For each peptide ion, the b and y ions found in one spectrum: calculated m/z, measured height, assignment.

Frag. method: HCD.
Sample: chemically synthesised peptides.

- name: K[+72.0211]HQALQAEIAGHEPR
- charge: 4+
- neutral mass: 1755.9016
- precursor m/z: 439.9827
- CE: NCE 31
m/z        Intensität Zuordnung
537.278    100        b4
272.172    65         y2
666.332    59         y6
538.273    46         y4
595.295    45         y5
490.251    44         y9(2+)
338.182    43         b2
466.241    37         b3
650.362    34         b5
333.670    32         y6(2+)
390.212    31         y7(2+)
298.151    23         y5(2+)
269.143    22         b4(2+)
175.119    19         y1
269.640    19         y4(2+)
454.733    16         y8(2+)
779.416    15         y7
554.281    15         y10(2+)
401.214    14         y3
908.458    7          y8
778.421    7          b6
233.624    7          b3(2+)
325.685    5          b5(2+)
389.714    3          b6(2+)
979.496    3          y9
610.325    3          b11(2+)
489.754    1          b8(2+)
260.477    1          y7(3+)
646.341    1          y12(2+)
710.371    1          y13(2+)
388.212    1          b10(3+)
260.145    1          b6(3+)
978.500    1          b8
849.458    1          b7

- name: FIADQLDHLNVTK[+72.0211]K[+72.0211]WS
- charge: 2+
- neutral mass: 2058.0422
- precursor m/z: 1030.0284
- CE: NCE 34
m/z        Intensität Zuordnung
1266.648   100        b11
1167.579   91         b10
1053.536   71         b9
940.452    69         b8
261.160    53         b2
292.129    39         y2
1567.812   35         b13
1367.695   35         b12
803.393    29         b7
492.245    27         y3
332.197    15         b3
575.282    11         b5
692.361    9          y4

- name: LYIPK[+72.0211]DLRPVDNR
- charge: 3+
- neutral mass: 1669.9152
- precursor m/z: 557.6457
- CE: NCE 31
m/z        Intensität Zuordnung
641.349    100        y10(2+)
289.162    70         y2
277.155    58         b2
697.891    52         y11(2+)
435.251    40         y7(2+)
175.119    20         y1
779.423    15         y12(2+)
600.310    7          y5
592.823    4          y9(2+)
492.765    4          y8(2+)
390.239    2          b3
869.495    2          y7
536.313    1          b8(2+)
802.435    1          b6
378.709    1          y6(2+)
984.522    1          y8
584.840    1          b9(2+)
404.189    1          y3
252.132    1          y4(2+)

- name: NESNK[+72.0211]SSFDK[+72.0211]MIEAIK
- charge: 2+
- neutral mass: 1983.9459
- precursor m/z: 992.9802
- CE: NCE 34
m/z        Intensität Zuordnung
1340.677   100        y11
244.093    81         b2
331.234    60         y3
147.113    57         y1
1253.645   57         y10
460.277    49         y4
1019.544   38         y8
573.361    38         y5
645.284    36         b5
1166.613   32         y9
904.517    29         y7
1540.793   29         y12
331.125    23         b3
260.197    22         y2
704.401    19         y6
445.168    13         b4
1654.836   12         y13
541.225    8          b9(2+)

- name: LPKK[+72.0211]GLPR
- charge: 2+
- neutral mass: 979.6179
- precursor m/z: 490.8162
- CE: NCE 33
m/z        Intensität Zuordnung
770.488    100        y6
596.377    5          b5
385.748    4          y6(2+)
272.172    4          y2
175.119    2          y1
270.181    2          b4(2+)
442.277    2          y4
385.256    1          y3
539.355    1          b4
339.239    1          b3
709.461    1          b6
642.393    1          y5
211.144    1          b2

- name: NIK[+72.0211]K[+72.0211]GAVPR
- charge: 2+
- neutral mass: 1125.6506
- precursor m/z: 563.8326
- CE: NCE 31
m/z        Intensität Zuordnung
899.531    100        y7
499.299    77         y5
699.415    72         y6
175.119    46         y1
272.172    45         y2
228.134    44         b2
428.250    18         b3
450.269    15         y7(2+)
371.240    11         y3
442.277    10         y4
628.366    9          b4
506.811    6          y8(2+)
685.388    1          b5
1012.615   1          y8